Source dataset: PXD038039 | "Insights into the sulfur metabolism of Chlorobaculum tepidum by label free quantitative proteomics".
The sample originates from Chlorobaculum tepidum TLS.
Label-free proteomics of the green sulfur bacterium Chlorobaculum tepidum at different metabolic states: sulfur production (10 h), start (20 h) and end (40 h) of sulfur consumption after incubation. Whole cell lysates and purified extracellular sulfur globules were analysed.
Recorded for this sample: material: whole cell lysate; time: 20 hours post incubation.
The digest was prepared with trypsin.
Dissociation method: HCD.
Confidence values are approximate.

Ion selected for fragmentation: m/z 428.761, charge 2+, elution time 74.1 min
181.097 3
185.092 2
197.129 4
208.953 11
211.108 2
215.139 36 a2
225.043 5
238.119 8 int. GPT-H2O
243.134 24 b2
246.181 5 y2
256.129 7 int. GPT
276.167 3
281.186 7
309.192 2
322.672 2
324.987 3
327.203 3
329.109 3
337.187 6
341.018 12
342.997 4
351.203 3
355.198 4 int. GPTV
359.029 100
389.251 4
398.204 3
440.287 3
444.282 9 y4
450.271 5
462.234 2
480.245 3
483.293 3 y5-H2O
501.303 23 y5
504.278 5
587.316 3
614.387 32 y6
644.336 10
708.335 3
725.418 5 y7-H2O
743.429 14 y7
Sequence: IEIGPTVK
Posterior probability: 99%
Chemical formula: C39H69N9O12
Cleavages seen: 5 of 7
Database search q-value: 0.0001
From protein: ABC transporter, ATP-binding protein (CT1303, Q8KCV7)
Location: 376-383
Protein's organism: Chlorobaculum tepidum